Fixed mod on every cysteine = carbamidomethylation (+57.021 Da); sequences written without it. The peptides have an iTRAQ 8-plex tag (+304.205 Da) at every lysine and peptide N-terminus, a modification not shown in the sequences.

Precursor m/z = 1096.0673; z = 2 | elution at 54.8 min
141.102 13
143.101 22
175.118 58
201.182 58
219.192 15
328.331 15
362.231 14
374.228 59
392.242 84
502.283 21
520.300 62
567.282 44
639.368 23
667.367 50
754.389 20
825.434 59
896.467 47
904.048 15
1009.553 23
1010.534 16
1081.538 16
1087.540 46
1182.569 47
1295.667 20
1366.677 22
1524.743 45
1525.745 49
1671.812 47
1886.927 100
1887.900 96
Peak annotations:
m/z 175.118: y1
m/z 392.242: b1
m/z 502.283: b2-H2O
m/z 520.300: b2
m/z 567.282: y5
m/z 639.368: a3
m/z 667.367: b3
m/z 754.389: b4
m/z 825.434: b5
m/z 896.467: b6
m/z 1009.553: b7
m/z 1081.538: y10
m/z 1087.540: precursor-NH3(2+)
m/z 1182.569: y11
m/z 1295.667: y12
m/z 1366.677: y13
m/z 1524.743: y15
m/z 1525.745: y15+i
m/z 1671.812: y16
Rank 1: SQFSAAITALNSESSFAR
Estimated confidence: 99%
Modifications: only the fixed ones | Theoretical neutral mass: 2190.1224 Da | Mass error: -1.1 ppm | Intensity explained: 65% | Bond coverage: 10 of 17 | Protein match: Citrate synthase (CS, I3RLL2) | Protein positions: 77-94 | Taxon: Ctenopharyngodon idella | Peptide ends: one end was not made by the enzyme

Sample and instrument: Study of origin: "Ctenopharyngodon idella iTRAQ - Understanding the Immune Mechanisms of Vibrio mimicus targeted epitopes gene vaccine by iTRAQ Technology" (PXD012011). The sample analysed here came from Ctenopharyngodon idella. Protease for the digest: trypsin. Data acquired on Q Exactive.